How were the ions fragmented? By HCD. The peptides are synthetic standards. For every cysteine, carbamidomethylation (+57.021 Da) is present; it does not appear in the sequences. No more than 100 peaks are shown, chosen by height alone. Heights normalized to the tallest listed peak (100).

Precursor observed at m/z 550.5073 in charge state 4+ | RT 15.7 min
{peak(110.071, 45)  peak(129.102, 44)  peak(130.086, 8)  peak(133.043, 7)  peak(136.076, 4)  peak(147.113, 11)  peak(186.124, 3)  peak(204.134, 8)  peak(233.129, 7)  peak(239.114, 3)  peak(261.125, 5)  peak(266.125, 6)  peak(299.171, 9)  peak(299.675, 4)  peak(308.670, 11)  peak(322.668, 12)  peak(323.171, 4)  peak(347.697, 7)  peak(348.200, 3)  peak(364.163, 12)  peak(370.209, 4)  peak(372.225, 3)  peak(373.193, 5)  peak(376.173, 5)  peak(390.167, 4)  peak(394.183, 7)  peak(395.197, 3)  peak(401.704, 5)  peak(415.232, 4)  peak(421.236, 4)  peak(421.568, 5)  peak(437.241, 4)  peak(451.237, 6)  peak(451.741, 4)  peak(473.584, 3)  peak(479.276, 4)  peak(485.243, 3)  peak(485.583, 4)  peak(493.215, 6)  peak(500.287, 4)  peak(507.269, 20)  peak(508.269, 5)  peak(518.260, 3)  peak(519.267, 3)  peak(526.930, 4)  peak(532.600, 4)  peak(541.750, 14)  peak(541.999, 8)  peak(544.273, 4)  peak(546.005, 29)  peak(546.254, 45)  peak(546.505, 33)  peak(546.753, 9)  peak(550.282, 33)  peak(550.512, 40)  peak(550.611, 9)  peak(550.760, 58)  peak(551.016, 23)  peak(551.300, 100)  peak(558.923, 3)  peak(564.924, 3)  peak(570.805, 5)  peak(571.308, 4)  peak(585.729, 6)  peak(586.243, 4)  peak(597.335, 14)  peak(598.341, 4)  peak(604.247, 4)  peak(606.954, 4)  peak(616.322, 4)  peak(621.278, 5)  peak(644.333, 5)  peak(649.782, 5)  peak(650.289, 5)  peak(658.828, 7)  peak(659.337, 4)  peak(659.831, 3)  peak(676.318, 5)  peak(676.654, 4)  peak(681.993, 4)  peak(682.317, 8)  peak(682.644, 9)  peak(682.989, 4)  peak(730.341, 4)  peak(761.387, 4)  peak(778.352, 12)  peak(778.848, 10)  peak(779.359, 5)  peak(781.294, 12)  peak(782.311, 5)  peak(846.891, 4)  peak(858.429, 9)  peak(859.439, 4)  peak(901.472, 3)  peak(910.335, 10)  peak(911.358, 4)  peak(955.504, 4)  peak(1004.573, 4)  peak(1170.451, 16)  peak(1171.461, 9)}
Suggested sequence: HQQIHTGVKPYECQECGK
Estimated probability: 99%
Other possibilities: none
Bond coverage: 15 of 17; Precursor neutral mass: 2198.000 Da; Stretches of unproven order: H1-Q2, P10-Y11
Annotation: 147.11 -> y1 +K | 204.13 -> y2 +G | 364.16 -> y3 +C | 493.22 -> y4 +E | 621.28 -> y5 +Q | 781.29 -> y6 +C | 910.34 -> y7 +E | 1170.45 -> y9 +PY | 585.73 -> y9 2+ | 649.78 -> y10 2+ +K | 778.35 -> y13 2+ +TGV | 846.89 -> y14 2+ +H | 564.92 -> y14 3+ | 266.13 -> b2 +HQ | 394.18 -> b3 +Q | 507.27 -> b4 +I | 644.33 -> b5 +H | 322.67 -> b5 2+ | 373.19 -> b6 2+ +T | 401.70 -> b7 2+ +G | 901.47 -> b8 +V | 451.24 -> b8 2+ | 473.58 -> b12 3+ | 526.93 -> b13 3+ +C | 129.10 -> y1-H2O | 130.09 -> y1-NH3 | 186.12 -> y2-H2O | 604.25 -> y5-NH3 | 376.17 -> b3-H2O | 479.28 -> a4 | 546.01 -> precursor-H2O 4+ | 546.25 -> precursor-NH3 4+ | 550.51 -> precursor 4+ | 233.13 -> internal-PY-CO | 239.11 -> internal-HT | 261.13 -> internal-PY | 370.21 -> internal-QQI | 390.17 -> internal-PYE | 518.26 -> internal-KPYE | 110.07 -> imm H | 133.04 -> imm C(cam) | 136.08 -> imm Y | 323.17 -> b5 2+ isotope | 451.74 -> b8 2+ isotope | 508.27 -> b4 isotope | 546.51 -> precursor-NH3 4+ isotope | 546.75 -> precursor-NH3 4+ 2nd isotope | 550.76 -> precursor 4+ isotope | 551.02 -> precursor 4+ 2nd isotope | 650.29 -> y10 2+ isotope | 778.85 -> y13 2+ isotope | 1171.46 -> y9 isotope